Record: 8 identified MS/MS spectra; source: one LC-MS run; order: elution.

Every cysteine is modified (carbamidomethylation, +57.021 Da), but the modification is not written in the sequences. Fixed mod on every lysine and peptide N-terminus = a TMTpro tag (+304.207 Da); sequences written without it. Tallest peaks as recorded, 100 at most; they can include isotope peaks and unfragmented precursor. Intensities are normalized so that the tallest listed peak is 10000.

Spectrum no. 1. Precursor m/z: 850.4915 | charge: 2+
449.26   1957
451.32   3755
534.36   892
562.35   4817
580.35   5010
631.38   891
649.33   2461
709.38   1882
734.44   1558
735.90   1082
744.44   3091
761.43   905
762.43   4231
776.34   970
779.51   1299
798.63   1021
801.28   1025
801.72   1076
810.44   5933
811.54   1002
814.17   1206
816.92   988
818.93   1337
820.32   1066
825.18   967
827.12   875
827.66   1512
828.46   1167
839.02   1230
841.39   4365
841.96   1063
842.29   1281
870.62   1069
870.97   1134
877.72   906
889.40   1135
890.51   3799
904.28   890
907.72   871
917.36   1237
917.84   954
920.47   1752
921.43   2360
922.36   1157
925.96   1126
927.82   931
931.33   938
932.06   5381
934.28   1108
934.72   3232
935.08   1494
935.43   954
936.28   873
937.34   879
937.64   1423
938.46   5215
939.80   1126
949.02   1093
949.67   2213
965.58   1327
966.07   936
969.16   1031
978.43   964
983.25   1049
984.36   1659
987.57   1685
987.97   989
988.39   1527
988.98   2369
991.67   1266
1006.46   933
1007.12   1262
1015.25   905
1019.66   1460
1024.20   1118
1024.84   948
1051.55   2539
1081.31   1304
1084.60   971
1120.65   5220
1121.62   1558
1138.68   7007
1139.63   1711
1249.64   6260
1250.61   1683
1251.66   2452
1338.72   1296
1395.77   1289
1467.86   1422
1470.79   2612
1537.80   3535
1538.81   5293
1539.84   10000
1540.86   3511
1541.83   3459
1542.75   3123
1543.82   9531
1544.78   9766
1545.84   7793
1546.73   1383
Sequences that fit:
1. GSISIQTEEK: secure
Chemical formula: C61[13C]14H128N14[15N]4O25
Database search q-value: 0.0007
Peak labels: 449.26: b2, 451.32: y1, 534.36: a3, 562.35: b3, 580.35: y2, 631.38: b4-H2O, 649.33: b4, 709.38: y3, 744.44: b5-H2O, 762.43: b5, 810.44: y4, 811.54: y4+i, 841.39: precursor-H2O²⁺, 890.51: b6, 920.47: y5-H2O, 921.43: y5-NH3, 922.36: y5-NH3+i, 938.46: y5, 991.67: b7, 1051.55: y6, 1120.65: b8, 1138.68: y7, 1139.63: y7+i, 1249.64: b9, 1250.61: b9+i, 1251.66: y8, 1338.72: y9

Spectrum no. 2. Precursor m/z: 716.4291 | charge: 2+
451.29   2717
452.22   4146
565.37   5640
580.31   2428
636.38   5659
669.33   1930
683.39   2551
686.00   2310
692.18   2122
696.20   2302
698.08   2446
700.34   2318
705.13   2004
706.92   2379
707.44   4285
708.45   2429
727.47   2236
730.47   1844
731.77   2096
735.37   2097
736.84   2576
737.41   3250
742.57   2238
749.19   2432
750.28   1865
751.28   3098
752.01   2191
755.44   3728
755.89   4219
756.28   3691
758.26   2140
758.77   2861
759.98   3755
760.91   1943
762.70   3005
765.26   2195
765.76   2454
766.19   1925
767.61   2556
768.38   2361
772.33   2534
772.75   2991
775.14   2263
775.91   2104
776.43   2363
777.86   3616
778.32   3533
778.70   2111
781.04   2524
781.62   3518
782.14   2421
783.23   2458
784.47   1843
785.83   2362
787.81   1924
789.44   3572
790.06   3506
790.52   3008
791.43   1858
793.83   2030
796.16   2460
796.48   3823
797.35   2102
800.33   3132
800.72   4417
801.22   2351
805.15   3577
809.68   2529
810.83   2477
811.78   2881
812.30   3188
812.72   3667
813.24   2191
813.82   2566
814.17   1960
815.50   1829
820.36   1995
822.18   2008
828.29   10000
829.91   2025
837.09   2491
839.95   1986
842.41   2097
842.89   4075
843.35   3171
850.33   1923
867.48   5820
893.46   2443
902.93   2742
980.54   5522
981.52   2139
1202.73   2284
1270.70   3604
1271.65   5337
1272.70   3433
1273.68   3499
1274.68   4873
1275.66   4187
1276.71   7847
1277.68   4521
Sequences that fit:
1. FSGSLAGGK: probable
Chemical formula: C52[13C]14H108N12[15N]4O18
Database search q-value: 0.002
Peak labels: 451.29: y1, 452.22: b1, 565.37: y3, 636.38: y4, 683.39: b4, 707.44: precursor-H2O²⁺, 796.48: b5, 797.35: b5+i, 867.48: b6, 893.46: y7, 980.54: y8

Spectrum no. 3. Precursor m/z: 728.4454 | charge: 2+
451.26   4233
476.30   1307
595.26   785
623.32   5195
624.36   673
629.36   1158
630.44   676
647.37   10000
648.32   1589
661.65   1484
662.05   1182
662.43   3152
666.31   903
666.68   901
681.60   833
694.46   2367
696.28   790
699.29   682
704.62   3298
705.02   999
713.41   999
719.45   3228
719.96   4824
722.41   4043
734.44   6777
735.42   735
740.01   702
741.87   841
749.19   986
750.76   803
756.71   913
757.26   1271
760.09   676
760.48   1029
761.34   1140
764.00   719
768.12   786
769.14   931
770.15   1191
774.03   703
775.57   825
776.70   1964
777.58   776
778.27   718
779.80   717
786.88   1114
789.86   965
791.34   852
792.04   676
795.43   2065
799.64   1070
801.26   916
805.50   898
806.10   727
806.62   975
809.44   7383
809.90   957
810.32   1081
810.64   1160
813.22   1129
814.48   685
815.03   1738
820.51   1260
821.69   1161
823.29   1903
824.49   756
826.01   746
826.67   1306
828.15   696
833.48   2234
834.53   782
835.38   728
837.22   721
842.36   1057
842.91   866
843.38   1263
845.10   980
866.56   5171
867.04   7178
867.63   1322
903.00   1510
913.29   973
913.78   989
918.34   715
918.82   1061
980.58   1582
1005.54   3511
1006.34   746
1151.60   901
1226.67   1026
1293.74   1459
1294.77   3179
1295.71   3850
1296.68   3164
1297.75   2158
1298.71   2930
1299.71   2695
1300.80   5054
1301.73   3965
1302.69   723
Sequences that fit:
1. GNFVSPVK: secure
Chemical formula: C55[13C]14H112N12[15N]4O17
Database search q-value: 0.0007
Peak labels: 451.26: y1, 476.30: b2, 595.26: a3, 623.32: b3, 624.36: b3+i, 629.36: y3-H2O, 647.37: y3, 648.32: y3+i, 719.45: precursor-H2O²⁺, 722.41: b4, 734.44: y4, 735.42: y4+i, 791.34: b5-H2O, 809.44: b5, 833.48: y5, 834.53: y5+i, 980.58: y6, 1005.54: b7, 1006.34: b7+i

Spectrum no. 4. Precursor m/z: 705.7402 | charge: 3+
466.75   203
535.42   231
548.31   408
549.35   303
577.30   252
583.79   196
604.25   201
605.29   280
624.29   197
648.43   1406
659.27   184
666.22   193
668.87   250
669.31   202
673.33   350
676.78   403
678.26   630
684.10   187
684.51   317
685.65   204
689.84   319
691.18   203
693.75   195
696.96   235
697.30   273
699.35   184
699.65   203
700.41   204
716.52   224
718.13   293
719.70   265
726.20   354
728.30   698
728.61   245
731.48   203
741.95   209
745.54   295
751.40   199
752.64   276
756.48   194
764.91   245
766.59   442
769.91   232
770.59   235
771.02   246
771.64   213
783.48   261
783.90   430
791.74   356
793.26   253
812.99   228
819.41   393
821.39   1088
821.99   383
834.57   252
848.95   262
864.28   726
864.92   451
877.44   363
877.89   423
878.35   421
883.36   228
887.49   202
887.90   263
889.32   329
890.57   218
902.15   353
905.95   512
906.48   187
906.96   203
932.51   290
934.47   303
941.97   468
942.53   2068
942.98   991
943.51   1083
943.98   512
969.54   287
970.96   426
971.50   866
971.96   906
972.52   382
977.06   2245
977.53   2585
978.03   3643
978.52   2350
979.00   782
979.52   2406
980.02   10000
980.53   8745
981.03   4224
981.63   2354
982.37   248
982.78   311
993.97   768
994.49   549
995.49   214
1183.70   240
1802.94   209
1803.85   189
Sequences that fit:
1. GSQELLNYKLEGR: probable
Chemical formula: C81[13C]14H157N21[15N]4O28
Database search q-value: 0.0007
Peak labels: 535.42: y6²⁺, 577.30: b3, 769.91: y10²⁺, 819.41: b5, 821.39: b9²⁺, 877.44: y12²⁺, 906.48: y5, 932.51: b6, 942.53: b11²⁺, 971.50: b12²⁺, 1183.70: y7

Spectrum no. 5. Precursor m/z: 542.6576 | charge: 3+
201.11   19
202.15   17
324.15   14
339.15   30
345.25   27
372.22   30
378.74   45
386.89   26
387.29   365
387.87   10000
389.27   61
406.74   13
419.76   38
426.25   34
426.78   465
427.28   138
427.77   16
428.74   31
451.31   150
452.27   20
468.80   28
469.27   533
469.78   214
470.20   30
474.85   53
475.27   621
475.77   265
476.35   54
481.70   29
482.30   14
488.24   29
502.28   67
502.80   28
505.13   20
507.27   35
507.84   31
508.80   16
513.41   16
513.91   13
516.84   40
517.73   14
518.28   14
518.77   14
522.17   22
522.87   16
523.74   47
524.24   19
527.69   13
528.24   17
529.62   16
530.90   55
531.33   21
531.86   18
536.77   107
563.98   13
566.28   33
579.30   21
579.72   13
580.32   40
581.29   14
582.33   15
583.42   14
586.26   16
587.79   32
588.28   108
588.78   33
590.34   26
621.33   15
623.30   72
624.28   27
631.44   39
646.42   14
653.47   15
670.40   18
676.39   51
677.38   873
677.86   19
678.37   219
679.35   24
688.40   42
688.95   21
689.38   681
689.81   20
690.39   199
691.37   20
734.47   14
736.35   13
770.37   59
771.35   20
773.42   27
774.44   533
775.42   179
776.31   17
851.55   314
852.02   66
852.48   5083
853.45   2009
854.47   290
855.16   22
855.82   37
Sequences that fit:
1. VWVYPPEK: secure
Chemical formula: C67[13C]14H122N12[15N]4O18
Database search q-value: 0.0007
Peak labels: 387.87: y4²⁺, 426.78: b4²⁺, 469.27: y5²⁺, 475.27: b5²⁺, 677.38: y3, 689.38: b3, 774.44: y4, 775.42: y4+i, 852.48: b4, 853.45: b4+i

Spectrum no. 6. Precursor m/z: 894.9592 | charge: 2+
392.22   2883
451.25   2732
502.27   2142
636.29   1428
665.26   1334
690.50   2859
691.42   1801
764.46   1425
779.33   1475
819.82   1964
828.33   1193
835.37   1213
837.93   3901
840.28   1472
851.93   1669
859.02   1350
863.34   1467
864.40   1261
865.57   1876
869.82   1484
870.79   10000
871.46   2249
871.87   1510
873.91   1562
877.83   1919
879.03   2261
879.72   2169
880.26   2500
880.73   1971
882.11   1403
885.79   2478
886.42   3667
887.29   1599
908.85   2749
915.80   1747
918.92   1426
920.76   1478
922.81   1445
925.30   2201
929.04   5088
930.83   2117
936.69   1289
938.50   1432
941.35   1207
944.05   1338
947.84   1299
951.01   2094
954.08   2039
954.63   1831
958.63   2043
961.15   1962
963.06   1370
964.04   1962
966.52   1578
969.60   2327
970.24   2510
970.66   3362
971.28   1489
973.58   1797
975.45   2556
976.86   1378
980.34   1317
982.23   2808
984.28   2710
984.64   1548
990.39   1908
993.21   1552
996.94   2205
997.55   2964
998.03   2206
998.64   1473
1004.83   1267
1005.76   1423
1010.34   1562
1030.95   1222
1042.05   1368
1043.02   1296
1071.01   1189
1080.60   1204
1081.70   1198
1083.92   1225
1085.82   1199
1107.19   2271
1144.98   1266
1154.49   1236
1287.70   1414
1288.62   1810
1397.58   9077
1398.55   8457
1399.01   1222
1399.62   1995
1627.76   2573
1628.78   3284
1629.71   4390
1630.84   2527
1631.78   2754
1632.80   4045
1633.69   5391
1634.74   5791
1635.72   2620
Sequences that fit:
1. SPFCLTNYPVMR: probable
Chemical formula: C74[13C]7H126N18[15N]2O21S2
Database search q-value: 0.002
Peak labels: 392.22: b1, 502.27: y4, 636.29: b3, 665.26: y5, 779.33: y6, 880.26: y7, 886.42: precursor-H2O²⁺, 1010.34: b6, 1287.70: b8, 1397.58: y11, 1398.55: y11+i

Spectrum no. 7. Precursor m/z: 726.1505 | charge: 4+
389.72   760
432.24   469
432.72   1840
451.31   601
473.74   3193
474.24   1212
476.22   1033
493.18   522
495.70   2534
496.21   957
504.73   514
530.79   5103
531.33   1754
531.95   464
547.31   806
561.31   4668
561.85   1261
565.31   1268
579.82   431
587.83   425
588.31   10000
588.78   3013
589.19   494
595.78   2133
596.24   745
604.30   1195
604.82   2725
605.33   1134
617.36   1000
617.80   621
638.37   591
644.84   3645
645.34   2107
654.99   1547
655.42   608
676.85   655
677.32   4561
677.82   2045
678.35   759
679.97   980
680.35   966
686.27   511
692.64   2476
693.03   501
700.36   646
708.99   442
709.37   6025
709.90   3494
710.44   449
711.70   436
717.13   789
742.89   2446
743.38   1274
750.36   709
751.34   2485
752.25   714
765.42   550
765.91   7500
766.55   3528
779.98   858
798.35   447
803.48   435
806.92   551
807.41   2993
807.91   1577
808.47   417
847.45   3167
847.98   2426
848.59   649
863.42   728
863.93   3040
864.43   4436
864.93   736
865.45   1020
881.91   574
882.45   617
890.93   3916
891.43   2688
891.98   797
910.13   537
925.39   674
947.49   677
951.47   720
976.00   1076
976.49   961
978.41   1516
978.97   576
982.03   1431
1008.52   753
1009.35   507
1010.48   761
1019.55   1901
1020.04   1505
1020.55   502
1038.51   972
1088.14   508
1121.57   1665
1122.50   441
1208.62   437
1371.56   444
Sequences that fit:
1. GGGAGFISGLSYLELDNPAGNKR: secure
Chemical formula: C116[13C]14H207N31[15N]4O39
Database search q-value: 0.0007
Peak labels: 473.74: y6²⁺, 476.22: b3, 530.79: y7²⁺, 547.31: b4, 595.78: b11-H2O²⁺, 604.30: b5, 604.82: b11²⁺, 644.84: y9²⁺, 677.32: b12-H2O²⁺, 680.35: y16³⁺, 709.37: y10²⁺, 742.89: b13²⁺, 751.34: b6, 752.25: b6+i, 765.91: y11²⁺, 807.41: b14²⁺, 847.45: y12²⁺, 863.93: b15²⁺, 864.43: b7, 890.93: y13²⁺, 947.49: y14²⁺, 951.47: b8, 976.00: y15²⁺, 978.41: b17²⁺, 1008.52: b9, 1009.35: b9+i, 1019.55: y16²⁺, 1121.57: b10, 1122.50: b10+i, 1208.62: b11, 1371.56: b12

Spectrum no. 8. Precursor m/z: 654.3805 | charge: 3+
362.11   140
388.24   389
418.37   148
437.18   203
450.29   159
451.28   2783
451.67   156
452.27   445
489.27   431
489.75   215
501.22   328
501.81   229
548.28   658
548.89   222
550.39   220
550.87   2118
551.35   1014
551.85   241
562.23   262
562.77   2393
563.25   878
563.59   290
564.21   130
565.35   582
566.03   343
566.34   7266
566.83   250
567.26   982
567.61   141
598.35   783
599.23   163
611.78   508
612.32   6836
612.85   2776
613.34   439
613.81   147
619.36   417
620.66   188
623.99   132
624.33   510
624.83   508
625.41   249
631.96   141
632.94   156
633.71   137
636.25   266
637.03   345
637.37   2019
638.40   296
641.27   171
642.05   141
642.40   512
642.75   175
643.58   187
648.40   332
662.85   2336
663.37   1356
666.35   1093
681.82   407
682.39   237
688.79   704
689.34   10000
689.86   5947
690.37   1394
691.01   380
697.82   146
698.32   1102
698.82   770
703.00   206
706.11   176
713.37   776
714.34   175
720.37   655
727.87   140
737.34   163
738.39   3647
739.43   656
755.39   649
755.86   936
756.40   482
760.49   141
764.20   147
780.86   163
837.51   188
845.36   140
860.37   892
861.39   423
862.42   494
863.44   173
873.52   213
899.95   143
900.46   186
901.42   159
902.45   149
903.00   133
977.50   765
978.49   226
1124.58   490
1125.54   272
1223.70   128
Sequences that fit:
1. ITFPVDFVTADK: secure
Chemical formula: C80[13C]14H147N15[15N]4O25
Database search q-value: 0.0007
Peak labels: 451.28: y1, 489.27: b6²⁺, 548.28: y2-H2O, 550.39: y7²⁺, 562.77: b7²⁺, 566.34: y2, 612.32: b8²⁺, 619.36: y3-H2O, 637.37: y3, 662.85: b9²⁺, 666.35: b3, 689.34: b10-H2O²⁺, 698.32: b10²⁺, 720.37: y4-H2O, 738.39: y4, 739.43: y4+i, 755.86: b11²⁺, 862.42: b5, 863.44: b5+i, 977.50: b6, 978.49: b6+i, 1124.58: b7, 1125.54: b7+i

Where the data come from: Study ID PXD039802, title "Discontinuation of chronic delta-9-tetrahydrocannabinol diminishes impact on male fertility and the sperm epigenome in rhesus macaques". The origin of the sample is Macaca mulatta. Seminal fluid proteins digested on S-Trap micro with trypsin, labelled with TMTpro 18-plex in two plexes with pooled references; 2D reversed-phase fractionation (20 fractions), 140-min LC, Orbitrap Fusion SPS-MS3. The sample: run type: fraction series; material: seminal fluid; mixed conditions: pre-THC, moderate THC, heavy THC and post-discontinuation samples plus pooled reference. Digestion: trypsin. Instrument for these spectra: Orbitrap Fusion. Fragments were measured at unit resolution, so match them within 0.5 m/z.